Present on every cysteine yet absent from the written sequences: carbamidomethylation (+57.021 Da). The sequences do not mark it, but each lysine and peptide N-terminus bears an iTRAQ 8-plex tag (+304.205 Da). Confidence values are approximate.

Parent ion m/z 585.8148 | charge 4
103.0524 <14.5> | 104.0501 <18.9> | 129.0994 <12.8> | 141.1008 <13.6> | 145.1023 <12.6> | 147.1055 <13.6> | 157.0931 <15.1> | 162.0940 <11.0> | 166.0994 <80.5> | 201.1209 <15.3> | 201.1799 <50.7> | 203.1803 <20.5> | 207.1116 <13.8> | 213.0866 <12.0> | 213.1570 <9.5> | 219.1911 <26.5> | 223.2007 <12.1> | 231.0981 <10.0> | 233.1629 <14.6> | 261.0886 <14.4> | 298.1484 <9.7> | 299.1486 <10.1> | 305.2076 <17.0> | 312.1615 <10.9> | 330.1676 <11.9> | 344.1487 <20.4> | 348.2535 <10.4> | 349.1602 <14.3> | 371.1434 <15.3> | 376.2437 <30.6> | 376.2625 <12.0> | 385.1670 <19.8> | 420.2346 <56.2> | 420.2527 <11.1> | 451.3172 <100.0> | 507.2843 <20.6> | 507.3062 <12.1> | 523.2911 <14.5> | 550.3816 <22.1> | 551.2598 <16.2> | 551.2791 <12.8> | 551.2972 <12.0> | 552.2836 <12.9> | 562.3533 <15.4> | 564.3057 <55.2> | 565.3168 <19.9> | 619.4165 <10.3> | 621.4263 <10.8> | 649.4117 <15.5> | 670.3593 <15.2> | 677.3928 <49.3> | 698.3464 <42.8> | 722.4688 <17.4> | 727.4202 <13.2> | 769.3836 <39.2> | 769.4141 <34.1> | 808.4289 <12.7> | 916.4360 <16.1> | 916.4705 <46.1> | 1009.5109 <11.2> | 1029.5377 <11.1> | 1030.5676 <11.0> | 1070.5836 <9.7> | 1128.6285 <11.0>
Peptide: DMFAFLVETMETAVK
How sure: secure, 99%
Calculated mass: 2339.2367 Da; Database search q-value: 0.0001
Annotation: 451.3172 -> y1, 420.2346 -> b1, 698.3464 -> b3, 769.3836 -> b4, 550.3816 -> y2, 104.0501 -> M immonium, 722.4688 -> y4, 670.3593 -> a3, 523.2911 -> a2, 551.2791 -> b2, 330.1676 -> internal-VET, 1029.5377 -> b6, 621.4263 -> y3

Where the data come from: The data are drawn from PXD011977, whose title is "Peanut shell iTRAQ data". The sample material stems from Arachis hypogaea. Sample details: run type: fraction series; material: shell; extract: high-pH reversed-phase peptide fraction; itraq channels: mixed treatment conditions. Digestion protease: trypsin. The experiment used TripleTOF 5600 as its mass spectrometer.